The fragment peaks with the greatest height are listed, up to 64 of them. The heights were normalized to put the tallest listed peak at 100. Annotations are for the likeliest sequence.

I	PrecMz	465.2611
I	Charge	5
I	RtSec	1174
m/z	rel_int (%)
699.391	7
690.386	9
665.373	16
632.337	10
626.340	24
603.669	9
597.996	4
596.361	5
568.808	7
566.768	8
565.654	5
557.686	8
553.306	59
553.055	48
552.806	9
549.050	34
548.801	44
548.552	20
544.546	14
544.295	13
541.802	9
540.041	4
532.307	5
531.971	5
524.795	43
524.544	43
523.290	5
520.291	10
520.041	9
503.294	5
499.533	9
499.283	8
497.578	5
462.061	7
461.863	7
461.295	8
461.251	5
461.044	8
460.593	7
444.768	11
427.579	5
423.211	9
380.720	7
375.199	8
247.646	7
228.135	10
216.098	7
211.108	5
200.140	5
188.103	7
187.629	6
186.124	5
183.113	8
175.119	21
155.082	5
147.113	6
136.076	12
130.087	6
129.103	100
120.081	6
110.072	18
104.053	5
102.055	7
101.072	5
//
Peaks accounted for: 175.119 (y1 +R); 187.629 (y3 2+ +AK); 503.294 (y4 +E); 632.337 (y5 +E); 380.720 (y6 2+ +K); 444.768 (y7 2+ +K); 552.806 (y9 2+ +SE); 626.340 (y10 2+ +F); 690.386 (y11 2+ +K); 460.593 (y11 3+); 531.971 (y13 3+ +TL); 565.654 (y14 3+ +T); 603.669 (y15 3+ +N); 665.373 (y17 3+ +GK); 228.135 (b2 +IN); 544.295 (y9-NH3 2+); 211.108 (b2-NH3); 200.140 (a2); 102.055 (Imm-E); 120.081 (Imm-F); 532.307 (y13 3+ isotope)
Plausible peptides:
1. INTGKNTTLKFSEKKEEAKR: 99%
Modifications: none
Molecular formula: C100H172N30O33
Explained intensity: 23%
Organism: Homo sapiens
Observed mass: 2321.269 Da

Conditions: organism=Homo sapiens. The sample: strain: K562; material: cytoplasmic fraction; extract: total protein; method: nanoLC-MS/MS Q Exactive Plus, data-dependent; fraction: unfractionated. enzyme=trypsin. Fragmentation | HCD.